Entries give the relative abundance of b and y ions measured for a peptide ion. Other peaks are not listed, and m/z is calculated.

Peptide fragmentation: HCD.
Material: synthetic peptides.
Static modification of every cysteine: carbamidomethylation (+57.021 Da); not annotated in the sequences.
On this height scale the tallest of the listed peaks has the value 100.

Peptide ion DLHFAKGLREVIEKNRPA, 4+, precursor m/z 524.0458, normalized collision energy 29
mz 366.177 intensity 25 [b3+]
mz 414.240 intensity 25 [y7++]
mz 457.252 intensity 38 [y4+]
mz 519.796 intensity 100 [b9++]
mz 527.646 intensity 25 [y14+++]
mz 576.669 intensity 100 [y15+++]
mz 585.347 intensity 12 [y5+]
mz 622.355 intensity 100 [y16+++]
mz 633.851 intensity 25 [b11++]
mz 754.915 intensity 25 [b13++]
mz 827.473 intensity 75 [y7+]

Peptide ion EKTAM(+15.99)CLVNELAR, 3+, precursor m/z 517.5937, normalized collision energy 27
mz 175.119 intensity 5 [y1+]
mz 246.156 intensity 6 [y2+]
mz 301.666 intensity 3 [y5++]
mz 351.201 intensity 2 [y6++]
mz 359.240 intensity 14 [y3+]
mz 369.151 intensity 5 [b6++]
mz 425.694 intensity 6 [b7++]
mz 488.283 intensity 15 [y4+]
mz 561.276 intensity 2 [y9++]
mz 577.265 intensity 3 [b5+]
mz 602.326 intensity 100 [y5+]
mz 653.312 intensity 8 [b11++]
mz 701.394 intensity 41 [y6+]
mz 737.296 intensity 14 [b6+]
mz 814.478 intensity 3 [y7+]
mz 850.380 intensity 15 [b7+]
mz 949.448 intensity 3 [b8+]

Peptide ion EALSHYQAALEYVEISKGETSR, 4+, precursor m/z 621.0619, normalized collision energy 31
mz 175.119 intensity 12 [y1+]
mz 201.087 intensity 8 [b2+]
mz 314.171 intensity 7 [b3+]
mz 339.182 intensity 5 [y6++]
mz 363.199 intensity 8 [y3+]
mz 369.200 intensity 3 [y10+++]
mz 382.698 intensity 13 [y7++]
mz 439.241 intensity 16 [y8++]
mz 503.762 intensity 44 [y9++]
mz 504.263 intensity 20 [y13+++]
mz 538.262 intensity 3 [b5+]
mz 549.263 intensity 30 [y5+]
mz 553.296 intensity 47 [y10++]
mz 594.307 intensity 5 [y16+++]
mz 607.296 intensity 4 [b11++]
mz 634.828 intensity 92 [y11++]
mz 677.358 intensity 13 [y6+]
mz 694.348 intensity 14 [y18+++]
mz 699.349 intensity 100 [y12++]
mz 723.359 intensity 12 [y19+++]
mz 755.891 intensity 61 [y13++]
mz 761.053 intensity 11 [y20+++]
mz 764.390 intensity 41 [y7+]
mz 784.733 intensity 5 [y21+++]
mz 791.410 intensity 21 [y14++]
mz 826.928 intensity 15 [y15++]
mz 829.384 intensity 5 [b7+]
mz 877.474 intensity 18 [y8+]
mz 890.957 intensity 5 [y16++]
mz 900.421 intensity 4 [b8+]
mz 971.458 intensity 5 [b9+]
mz 972.489 intensity 9 [y17++]
mz 1006.516 intensity 22 [y9+]
mz 1084.542 intensity 4 [b10+]
mz 1105.585 intensity 6 [y10+]

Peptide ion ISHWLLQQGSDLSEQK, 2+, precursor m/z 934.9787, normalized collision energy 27
mz 147.113 intensity 6 [y1+]
mz 275.171 intensity 22 [y2+]
mz 338.182 intensity 71 [b3+]
mz 404.214 intensity 9 [y3+]
mz 491.246 intensity 26 [y4+]
mz 524.262 intensity 58 [b4+]
mz 604.330 intensity 31 [y5+]
mz 633.317 intensity 6 [b11++]
mz 637.346 intensity 68 [b5+]
mz 689.859 intensity 4 [b12++]
mz 719.357 intensity 7 [y6+]
mz 750.430 intensity 43 [b6+]
mz 766.391 intensity 14 [y13++]
mz 806.389 intensity 25 [y7+]
mz 834.921 intensity 100 [y14++]
mz 861.926 intensity 7 [b15++]
mz 863.411 intensity 52 [y8+]
mz 991.469 intensity 28 [y9+]
mz 1006.547 intensity 26 [b8+]
mz 1063.568 intensity 7 [b9+]
mz 1119.528 intensity 48 [y10+]
mz 1150.600 intensity 7 [b10+]
mz 1232.612 intensity 76 [y11+]
mz 1265.627 intensity 16 [b11+]
mz 1345.696 intensity 58 [y12+]
mz 1378.711 intensity 12 [b12+]
mz 1465.743 intensity 6 [b13+]
mz 1531.775 intensity 36 [y13+]
mz 1594.786 intensity 13 [b14+]

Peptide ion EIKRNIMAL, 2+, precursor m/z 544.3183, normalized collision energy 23
mz 132.102 intensity 10 [y1+]
mz 203.139 intensity 38 [y2+]
mz 243.134 intensity 15 [b2+]
mz 334.180 intensity 12 [y3+]
mz 423.255 intensity 30 [y7++]
mz 443.252 intensity 56 [b7++]
mz 478.771 intensity 100 [b8++]
mz 479.797 intensity 49 [y8++]
mz 717.408 intensity 14 [y6+]
mz 754.457 intensity 26 [b6+]
mz 845.503 intensity 22 [y7+]
mz 885.497 intensity 39 [b7+]
mz 956.535 intensity 8 [b8+]

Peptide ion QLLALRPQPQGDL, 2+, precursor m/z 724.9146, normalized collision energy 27
mz 132.102 intensity 17 [y1+]
mz 242.150 intensity 48 [b2+]
mz 247.129 intensity 10 [y2+]
mz 304.150 intensity 4 [y3+]
mz 355.234 intensity 29 [b3+]
mz 426.271 intensity 11 [b4+]
mz 432.209 intensity 4 [y4+]
mz 529.262 intensity 100 [y5+]
mz 573.343 intensity 7 [b10++]
mz 601.854 intensity 4 [b11++]
mz 659.367 intensity 11 [b12++]
mz 695.456 intensity 33 [b6+]
mz 754.373 intensity 25 [y7+]
mz 910.474 intensity 30 [y8+]
mz 920.568 intensity 47 [b8+]
mz 1023.558 intensity 28 [y9+]
mz 1094.595 intensity 46 [y10+]
mz 1145.679 intensity 5 [b10+]
mz 1207.679 intensity 64 [y11+]

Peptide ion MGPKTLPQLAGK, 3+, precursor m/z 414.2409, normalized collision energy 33
mz 147.113 intensity 42 [y1+]
mz 189.069 intensity 20 [b2+]
mz 194.631 intensity 2 [y4++]
mz 204.134 intensity 93 [y2+]
mz 275.171 intensity 100 [y3+]
mz 286.122 intensity 6 [b3+]
mz 307.187 intensity 49 [y6++]
mz 363.204 intensity 5 [b7++]
mz 388.255 intensity 85 [y4+]
mz 414.217 intensity 12 [b4+]
mz 478.300 intensity 4 [y9++]
mz 515.265 intensity 33 [b5+]
mz 516.314 intensity 21 [y5+]
mz 526.827 intensity 5 [y10++]
mz 555.338 intensity 8 [y11++]
mz 613.367 intensity 76 [y6+]
mz 628.349 intensity 75 [b6+]
mz 725.401 intensity 3 [b7+]
mz 726.451 intensity 11 [y7+]
mz 827.499 intensity 18 [y8+]
mz 853.460 intensity 10 [b8+]
mz 955.594 intensity 6 [y9+]

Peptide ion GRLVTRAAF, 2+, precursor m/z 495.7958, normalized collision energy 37
mz 166.086 intensity 62 [y1+]
mz 214.130 intensity 30 [b2+]
mz 237.123 intensity 23 [y2+]
mz 327.214 intensity 6 [b3+]
mz 342.219 intensity 46 [b6++]
mz 377.738 intensity 12 [b7++]
mz 413.256 intensity 15 [b8++]
mz 426.282 intensity 26 [b4+]
mz 464.262 intensity 9 [y4+]
mz 467.285 intensity 6 [y8++]
mz 527.330 intensity 13 [b5+]
mz 565.309 intensity 55 [y5+]
mz 664.378 intensity 80 [y6+]
mz 777.462 intensity 100 [y7+]